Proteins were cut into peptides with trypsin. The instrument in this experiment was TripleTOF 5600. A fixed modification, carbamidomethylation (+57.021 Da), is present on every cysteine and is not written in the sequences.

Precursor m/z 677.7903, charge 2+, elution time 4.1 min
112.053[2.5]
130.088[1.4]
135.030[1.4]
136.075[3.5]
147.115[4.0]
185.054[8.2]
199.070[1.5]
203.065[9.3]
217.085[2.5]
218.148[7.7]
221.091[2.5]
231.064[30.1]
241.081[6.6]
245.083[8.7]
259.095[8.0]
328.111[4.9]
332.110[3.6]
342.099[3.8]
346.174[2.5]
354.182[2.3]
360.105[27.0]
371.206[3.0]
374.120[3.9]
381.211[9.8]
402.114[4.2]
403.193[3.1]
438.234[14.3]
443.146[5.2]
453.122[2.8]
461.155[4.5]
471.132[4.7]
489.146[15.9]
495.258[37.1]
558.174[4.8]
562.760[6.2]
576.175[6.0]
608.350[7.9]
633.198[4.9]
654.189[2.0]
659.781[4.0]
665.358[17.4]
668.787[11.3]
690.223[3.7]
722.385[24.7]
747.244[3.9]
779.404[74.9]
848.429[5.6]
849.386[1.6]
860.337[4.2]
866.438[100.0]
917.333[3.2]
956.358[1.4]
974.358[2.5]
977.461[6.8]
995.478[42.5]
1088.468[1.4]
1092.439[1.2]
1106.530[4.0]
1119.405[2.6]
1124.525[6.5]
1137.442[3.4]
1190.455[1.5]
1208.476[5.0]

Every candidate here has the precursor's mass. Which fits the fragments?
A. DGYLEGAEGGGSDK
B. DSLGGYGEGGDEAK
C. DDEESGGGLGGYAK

C
Counting the matched b and y ions gives 2 for A, 5 for B and 25 for C.

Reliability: almost certain
Assigned peaks: 147.115 is y1 +K, 218.148 is y2 +A, 381.211 is y3 +Y, 438.234 is y4 +G, 495.258 is y5 +G, 608.350 is y6 +L, 665.358 is y7 +G, 722.385 is y8 +G, 779.404 is y9 +G, 866.438 is y10 +S, 995.478 is y11 +E, 1124.525 is y12 +E, 562.760 is y12²⁺, 231.064 is b2 +DD, 360.105 is b3 +E, 489.146 is b4 +E, 576.175 is b5 +S, 633.198 is b6 +G, 690.223 is b7 +G, 747.244 is b8 +G, 860.337 is b9 +L, 917.333 is b10 +G, 974.358 is b11 +G, 1137.442 is b12 +Y, 1208.476 is b13 +A, 130.088 is y1-NH3, 848.429 is y10-H2O, 977.461 is y11-H2O, 1106.530 is y12-H2O, 342.099 is b3-H2O, 471.132 is b4-H2O, 558.174 is b5-H2O, 956.358 is b11-H2O, 1119.405 is b12-H2O, 1190.455 is b13-H2O, 203.065 is a2, 332.110 is a3, 461.155 is a4, 668.787 is parent-H2O²⁺, 221.091 is internal-GY, 241.081 is internal-EE-H2O, 259.095 is internal-EE, 374.120 is internal-DEE, 136.075 is Y immonium